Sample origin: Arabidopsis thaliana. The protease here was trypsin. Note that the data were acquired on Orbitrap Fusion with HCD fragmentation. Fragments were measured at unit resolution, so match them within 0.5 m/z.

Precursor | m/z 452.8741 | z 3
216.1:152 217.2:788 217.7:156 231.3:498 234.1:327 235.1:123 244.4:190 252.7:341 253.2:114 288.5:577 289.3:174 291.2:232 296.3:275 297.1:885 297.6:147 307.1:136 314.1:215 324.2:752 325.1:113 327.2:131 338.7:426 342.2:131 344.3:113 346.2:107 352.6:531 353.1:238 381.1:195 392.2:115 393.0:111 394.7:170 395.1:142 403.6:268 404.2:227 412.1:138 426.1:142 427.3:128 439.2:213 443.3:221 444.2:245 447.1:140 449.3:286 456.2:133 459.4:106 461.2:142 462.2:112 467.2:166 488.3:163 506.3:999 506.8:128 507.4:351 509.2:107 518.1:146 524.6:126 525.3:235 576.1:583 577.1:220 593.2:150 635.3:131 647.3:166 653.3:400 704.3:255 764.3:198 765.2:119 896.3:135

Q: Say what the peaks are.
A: {"y2": 234.1, "y3": 291.2, "y4": 392.2, "y5": 449.3, "y6": 506.3, "y7": 653.3, "y7^2": 327.2, "y9": 896.3, "b2": 324.2, "b3": 461.2, "b3^2": 231.3, "b4": 576.1, "b4^2": 288.5, "b5": 704.3, "b5^2": 352.6, "b3-18": 443.3, "p-18^3": 447.1, "b4 iso1": 577.1}

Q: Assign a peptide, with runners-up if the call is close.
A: HWHDQFGGTGSK
Reliability: 0.99

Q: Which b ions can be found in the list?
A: b2, b3, b4 and b5.

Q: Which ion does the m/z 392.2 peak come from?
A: That peak, m/z 392.2, is y4: the last 4 residues (TGSK), charge 1+.